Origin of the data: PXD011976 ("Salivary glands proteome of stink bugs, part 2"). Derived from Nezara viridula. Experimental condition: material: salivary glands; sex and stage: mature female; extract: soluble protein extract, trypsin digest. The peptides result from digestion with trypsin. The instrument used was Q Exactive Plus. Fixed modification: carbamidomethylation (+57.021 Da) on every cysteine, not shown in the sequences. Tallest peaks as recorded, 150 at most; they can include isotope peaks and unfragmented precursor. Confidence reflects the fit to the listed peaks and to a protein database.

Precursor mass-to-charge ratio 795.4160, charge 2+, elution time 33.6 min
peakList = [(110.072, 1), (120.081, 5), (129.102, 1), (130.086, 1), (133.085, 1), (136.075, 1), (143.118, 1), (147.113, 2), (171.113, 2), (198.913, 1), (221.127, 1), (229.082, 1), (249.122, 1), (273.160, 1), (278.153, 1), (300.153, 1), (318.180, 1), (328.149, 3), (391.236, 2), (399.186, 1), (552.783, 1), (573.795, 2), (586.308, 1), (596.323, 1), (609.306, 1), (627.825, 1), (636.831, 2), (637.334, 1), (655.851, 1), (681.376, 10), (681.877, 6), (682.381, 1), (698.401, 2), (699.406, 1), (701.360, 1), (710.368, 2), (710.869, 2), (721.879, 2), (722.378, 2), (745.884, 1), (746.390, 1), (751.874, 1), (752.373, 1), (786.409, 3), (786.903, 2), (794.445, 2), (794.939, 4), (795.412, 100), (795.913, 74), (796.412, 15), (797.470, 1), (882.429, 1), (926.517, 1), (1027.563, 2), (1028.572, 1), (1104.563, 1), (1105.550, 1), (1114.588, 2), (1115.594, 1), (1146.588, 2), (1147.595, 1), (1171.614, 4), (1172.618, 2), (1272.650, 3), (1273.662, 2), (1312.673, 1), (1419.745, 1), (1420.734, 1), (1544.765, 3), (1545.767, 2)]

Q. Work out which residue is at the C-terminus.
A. Lysine, symbol K.

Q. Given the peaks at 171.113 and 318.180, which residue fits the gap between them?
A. Between the peaks lies a gap of 147.067, matching phenylalanine (F), for which the residue mass is 147.068.

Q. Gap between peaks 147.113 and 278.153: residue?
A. A gap of 131.040 fits methionine (M), residue mass 131.040.

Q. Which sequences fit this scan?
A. VAFTGSTEVGHIIMK
How sure: high
Lower-ranked matches: -

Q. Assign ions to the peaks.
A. 147.113 is y1; 278.153 is y2; 391.236 is y3; 698.401 is y6; 797.470 is y7; 926.517 is y8; 1027.563 is y9; 1114.588 is y10; 1171.614 is y11; 586.308 is y11++; 1272.650 is y12; 636.831 is y12++; 1419.745 is y13; 710.368 is y13++; 745.884 is y14++; 171.113 is b2; 318.180 is b3; 1312.673 is b13; 129.102 is y1-H2O; 130.086 is y1-NH3; 681.376 is y6-NH3; 627.825 is y12-H2O++; 701.360 is y13-H2O++; 143.118 is a2; 786.409 is parent-H2O++; 221.127 is int(FT-CO); 249.122 is int(FT); 110.072 is immonium H; 120.081 is immonium F; 637.334 is y12++ iso1; 682.381 is y6-NH3 iso1; 699.406 is y6 iso1; 710.869 is y13++ iso1; 746.390 is y14++ iso1; 1028.572 is y9 iso1; 1115.594 is y10 iso1; 1172.618 is y11 iso1; 1273.662 is y12 iso1

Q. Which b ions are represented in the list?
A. b2, b3 and b13.

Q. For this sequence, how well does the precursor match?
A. The computed m/z is 795.4214; the error is therefore -6.8 ppm.

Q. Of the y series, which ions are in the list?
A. y1, y2, y3, y6, y7, y8, y9, y10, y11, y12, y13 and y14.